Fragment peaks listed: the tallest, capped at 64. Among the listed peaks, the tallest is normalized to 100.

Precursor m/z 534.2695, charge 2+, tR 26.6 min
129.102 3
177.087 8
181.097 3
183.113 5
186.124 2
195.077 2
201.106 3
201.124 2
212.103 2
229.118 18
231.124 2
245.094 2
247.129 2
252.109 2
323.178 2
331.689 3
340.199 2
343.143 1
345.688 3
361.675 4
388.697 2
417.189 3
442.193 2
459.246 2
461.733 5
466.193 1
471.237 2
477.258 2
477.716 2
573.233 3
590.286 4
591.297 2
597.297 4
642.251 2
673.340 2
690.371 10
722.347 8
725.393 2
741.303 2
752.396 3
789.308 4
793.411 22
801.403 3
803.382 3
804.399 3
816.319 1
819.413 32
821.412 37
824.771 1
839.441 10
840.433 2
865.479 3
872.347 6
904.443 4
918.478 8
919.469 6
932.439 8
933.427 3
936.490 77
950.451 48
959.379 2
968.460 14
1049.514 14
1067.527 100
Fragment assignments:
y2 247.13
y5 597.30
y6 725.39
y7 839.44
y8 936.49
b3 343.14
b4 471.24
b6 722.35
b6²⁺ 361.68
b7 821.41
b8 950.45
y2-H2O 229.12
y8-H2O 918.48
y8-NH3 919.47
b5-H2O 590.29
b8-H2O 932.44
b8-NH3 933.43
a2 201.11
a7 793.41
p 1067.53
internal PN 212.10
internal HN 252.11
internal PNK 340.20
internal PNKH 477.26
internal PNKHN 591.30
internal PNKHNV 690.37
Likeliest peptide: MPNKHNVEV
Confidence: confident, 99%
Modified residues: none | Precursor error: +1.4 ppm | Intensity explained: 72% | Bond coverage: 7 of 8 | Observed mass: 1066.524 Da | Residues whose order the peaks leave open: H5-N6

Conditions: Species of origin: Homo sapiens. Prep note: protease digestion skipped. The spectra were recorded on Orbitrap Ascend.